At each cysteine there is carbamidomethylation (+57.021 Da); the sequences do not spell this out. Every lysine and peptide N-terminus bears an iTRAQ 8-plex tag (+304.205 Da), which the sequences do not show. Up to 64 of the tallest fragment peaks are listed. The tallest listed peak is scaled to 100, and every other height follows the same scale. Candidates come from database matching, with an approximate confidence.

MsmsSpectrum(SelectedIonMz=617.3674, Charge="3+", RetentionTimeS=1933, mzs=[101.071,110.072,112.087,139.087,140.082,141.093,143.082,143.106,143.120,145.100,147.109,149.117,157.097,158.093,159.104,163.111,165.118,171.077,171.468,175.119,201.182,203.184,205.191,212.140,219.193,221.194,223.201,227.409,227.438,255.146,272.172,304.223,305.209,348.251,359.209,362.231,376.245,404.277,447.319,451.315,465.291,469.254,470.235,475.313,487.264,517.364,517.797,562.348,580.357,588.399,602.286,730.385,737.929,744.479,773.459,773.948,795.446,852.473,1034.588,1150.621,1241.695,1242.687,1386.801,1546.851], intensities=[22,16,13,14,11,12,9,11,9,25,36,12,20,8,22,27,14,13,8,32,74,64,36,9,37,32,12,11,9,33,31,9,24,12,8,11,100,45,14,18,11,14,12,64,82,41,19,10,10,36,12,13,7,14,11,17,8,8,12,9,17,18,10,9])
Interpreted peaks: 175.119 (y(1)+) | 272.172 (y(2)+) | 359.209 (y(3)+) | 487.264 (y(4)+) | 602.286 (y(5)+) | 1034.588 (y(6)+) | 517.797 (y(6)++) | 737.929 (y(10)++) | 376.245 (b(1)+) | 475.313 (b(2)+) | 588.399 (b(3)+) | 158.093 (y(1)-NH3+) | 255.146 (y(2)-NH3+) | 469.254 (y(4)-H2O+) | 470.235 (y(4)-NH3+) | 348.251 (a(1)+) | 447.319 (a(2)+) | 101.071 (immonium Q) | 112.087 (immonium R-NH3) | 305.209 (cleaved tag)
Suggested sequence: AVLIDKDQSPR
ID confidence: 99%
Mods: only the fixed ones
Monoisotopic mass: 1849.0883 Da
Precursor mass error: -4.3 ppm
Explained intensity: 40%
Backbone bonds with an ion: 9 of 10
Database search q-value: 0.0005
Measured neutral mass: 1849.080 Da
Order not shown by the fragments: I4-D5

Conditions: Sample origin: Capra hircus. Conditions of this sample: strain: Anhui white goat; material: ovary; itraq mix: prepubertal and pubertal ovaries. The digestion used trypsin. What were the spectra measured on? Q Exactive HF.